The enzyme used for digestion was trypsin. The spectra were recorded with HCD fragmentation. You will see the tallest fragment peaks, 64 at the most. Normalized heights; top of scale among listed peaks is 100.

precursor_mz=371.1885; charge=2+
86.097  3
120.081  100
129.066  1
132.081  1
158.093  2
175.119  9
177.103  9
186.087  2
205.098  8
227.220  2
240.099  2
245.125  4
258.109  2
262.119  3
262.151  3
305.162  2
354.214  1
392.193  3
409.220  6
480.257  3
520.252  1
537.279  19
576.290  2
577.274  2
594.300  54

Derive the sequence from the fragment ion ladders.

The neutral mass of the precursor (m/z 371.1885, 2+) is 740.362 Da.

The y-ion series, read from the C-terminus, with a start of 19.018 (water plus a proton):
y1 175.119: +156.101 = R
y2 262.151: +87.032 = S
y3 409.220: +147.069 = F
y4 480.257: +71.037 = A
y5 537.279: +57.022 = G
y6 594.300: +57.021 = G
Last y ion to MH+: 147.07 = F

b series | from N-terminus | start H+ (1.007):
b2 205.098: +204.091 = a mass that would fit F + G
b3 262.119: +57.021 = G

With a calculated mass of 740.361 Da, FGGAFSR is the matched peptide.

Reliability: high, 99%
Peak annotations: 120.081 is imm(F); 129.066 is int. GA; 158.093 is y1-NH3; 175.119 is y1; 177.103 is a2; 186.087 is int. GGA; 205.098 is b2; 245.125 is y2-NH3; 262.119 is b3; 262.151 is y2; 392.193 is y3-NH3; 409.220 is y3; 480.257 is y4; 520.252 is y5-NH3; 537.279 is y5; 576.290 is y6-H2O; 577.274 is y6-NH3; 594.300 is y6